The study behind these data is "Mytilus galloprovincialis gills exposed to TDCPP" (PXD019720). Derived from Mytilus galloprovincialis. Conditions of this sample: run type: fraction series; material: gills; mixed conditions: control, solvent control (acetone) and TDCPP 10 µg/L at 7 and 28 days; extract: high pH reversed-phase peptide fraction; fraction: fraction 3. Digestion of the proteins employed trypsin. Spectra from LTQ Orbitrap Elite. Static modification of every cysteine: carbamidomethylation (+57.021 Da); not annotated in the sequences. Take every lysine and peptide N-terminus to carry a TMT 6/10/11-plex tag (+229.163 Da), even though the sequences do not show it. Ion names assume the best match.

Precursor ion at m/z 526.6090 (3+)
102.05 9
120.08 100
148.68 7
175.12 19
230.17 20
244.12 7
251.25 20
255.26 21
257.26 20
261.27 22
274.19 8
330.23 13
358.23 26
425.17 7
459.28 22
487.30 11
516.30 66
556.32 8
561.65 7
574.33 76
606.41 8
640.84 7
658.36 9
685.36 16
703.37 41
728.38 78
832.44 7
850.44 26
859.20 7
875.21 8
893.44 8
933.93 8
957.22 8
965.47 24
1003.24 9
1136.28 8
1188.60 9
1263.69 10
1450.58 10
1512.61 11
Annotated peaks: y(1) +R 175.12, y(2) +V 274.19, y(4) +VN 487.30, y(5) +S 574.33, y(6) +E 703.37, y(7) +F 850.44, y(8) +D 965.47, b(1) +Q 358.23, b(2) +T 459.28, b(3) +G 516.30, b(5) +PD 728.38, y(5)-H2O 556.32, y(6)-H2O 685.36, y(7)-H2O 832.44, a(1) 330.23, imm E 102.05, imm F 120.08, whole tag 230.17
Hits:
1) QTGPDFESVNVR, confident
Modifications: only the fixed ones | Chemical formula: C65[13C]4H109N18[15N]O23 | Calculated monoisotopic mass: 1576.8048 Da | Error: +0.2 ppm | Bonds covered: 10 of 11 | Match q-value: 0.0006 | Species: Mytilus galloprovincialis | Measured neutral mass: 1576.805 Da